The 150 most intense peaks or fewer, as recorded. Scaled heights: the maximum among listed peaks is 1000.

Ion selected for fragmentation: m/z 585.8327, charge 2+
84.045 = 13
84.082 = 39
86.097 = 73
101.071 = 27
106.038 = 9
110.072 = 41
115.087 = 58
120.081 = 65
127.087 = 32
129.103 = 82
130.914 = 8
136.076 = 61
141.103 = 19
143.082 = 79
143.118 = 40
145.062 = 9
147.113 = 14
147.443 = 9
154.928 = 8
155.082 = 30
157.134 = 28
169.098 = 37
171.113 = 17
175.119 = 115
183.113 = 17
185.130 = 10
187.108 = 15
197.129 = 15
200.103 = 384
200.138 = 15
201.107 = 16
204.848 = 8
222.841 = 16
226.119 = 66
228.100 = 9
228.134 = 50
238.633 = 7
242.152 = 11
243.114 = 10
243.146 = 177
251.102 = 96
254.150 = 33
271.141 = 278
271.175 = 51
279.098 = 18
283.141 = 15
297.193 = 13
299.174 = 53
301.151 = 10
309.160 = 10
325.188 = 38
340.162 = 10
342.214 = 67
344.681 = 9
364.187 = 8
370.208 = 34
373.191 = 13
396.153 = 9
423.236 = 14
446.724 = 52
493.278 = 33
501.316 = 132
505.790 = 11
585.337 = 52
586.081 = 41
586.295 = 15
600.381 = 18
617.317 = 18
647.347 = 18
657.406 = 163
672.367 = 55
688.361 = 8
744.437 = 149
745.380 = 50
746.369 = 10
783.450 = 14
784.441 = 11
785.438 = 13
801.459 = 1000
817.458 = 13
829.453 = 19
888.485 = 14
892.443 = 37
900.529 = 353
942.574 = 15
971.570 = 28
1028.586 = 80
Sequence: AAGAVGSGVGGLVR, confident, 99%
Modified residues: none | Elemental formula: C49H87N17O16 | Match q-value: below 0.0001 | Order not shown by the fragments: G10-V13
Peaks accounted for: y1 175.119; y5 501.316; y6 600.381; y7 657.406; y8 744.437; y9 801.459; y10 900.529; y11 971.570; y12 1028.586; b2 143.082; b3 200.103; b4 271.141; b5 370.208; y9-18 783.450; y12-18^2+ 505.790; a2 115.087; a4 243.146; a5 342.214; int. AV-28 143.118; int. GS 145.062; int. AV 171.113; int. GAV 228.134; int. AGAV 299.174; int. VGSG 301.151; immonium L/I 86.097; b3 iso1 201.107

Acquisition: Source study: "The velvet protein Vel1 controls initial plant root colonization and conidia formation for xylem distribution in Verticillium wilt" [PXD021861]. The sample originates from Verticillium dahliae JR2. Protease used: trypsin. Mass spectrometer: Q Exactive HF. Note that fragments of known charge are reported as if singly charged.